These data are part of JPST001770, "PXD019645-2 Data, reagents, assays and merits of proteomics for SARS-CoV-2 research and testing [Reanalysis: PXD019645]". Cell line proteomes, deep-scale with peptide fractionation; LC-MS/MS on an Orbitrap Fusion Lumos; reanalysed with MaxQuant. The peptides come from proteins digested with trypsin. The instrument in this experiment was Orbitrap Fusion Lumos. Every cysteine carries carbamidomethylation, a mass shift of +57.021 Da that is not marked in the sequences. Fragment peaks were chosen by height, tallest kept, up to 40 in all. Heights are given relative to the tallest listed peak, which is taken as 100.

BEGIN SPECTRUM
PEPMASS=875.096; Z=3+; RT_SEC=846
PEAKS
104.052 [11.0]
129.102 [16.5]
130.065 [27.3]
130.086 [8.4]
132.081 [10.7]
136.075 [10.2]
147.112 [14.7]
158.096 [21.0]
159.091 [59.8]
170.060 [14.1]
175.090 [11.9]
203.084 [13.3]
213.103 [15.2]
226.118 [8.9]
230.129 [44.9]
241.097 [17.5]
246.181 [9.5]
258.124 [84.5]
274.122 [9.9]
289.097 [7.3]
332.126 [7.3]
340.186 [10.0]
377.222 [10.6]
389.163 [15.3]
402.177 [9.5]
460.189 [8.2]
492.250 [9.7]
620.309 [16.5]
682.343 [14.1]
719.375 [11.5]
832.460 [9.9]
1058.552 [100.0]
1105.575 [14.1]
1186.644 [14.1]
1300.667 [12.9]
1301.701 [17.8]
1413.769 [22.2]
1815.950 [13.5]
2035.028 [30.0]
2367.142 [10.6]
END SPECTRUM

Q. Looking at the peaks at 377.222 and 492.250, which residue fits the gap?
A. A difference of 115.028 is observed; it matches aspartate (D), residue mass 115.027.

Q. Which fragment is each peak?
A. 147.112 -> y1 | 246.181 -> y2 | 377.222 -> y3 | 492.250 -> y4 | 620.309 -> y5 | 719.375 -> y6 | 832.460 -> y7 | 1058.552 -> y9 | 1186.644 -> y10 | 1413.769 -> y12 | 2035.028 -> y18 | 258.124 -> b2 | 389.163 -> b3 | 129.102 -> y1-H2O | 130.086 -> y1-NH3 | 230.129 -> a2 | 175.090 -> internal-AM-CO | 203.084 -> internal-AM | 274.122 -> internal-CL | 289.097 -> internal-GAC | 332.126 -> internal-MAE | 340.186 -> internal-PEL | 402.177 -> internal-GACL | 682.343 -> internal-PELVQD | 104.052 -> immonium M | 136.075 -> immonium Y | 159.091 -> immonium W

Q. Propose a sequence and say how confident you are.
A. WAMAEGYGACLINKPELVQDMVK
Confidence in the match: 0.99
Other contenders: nothing close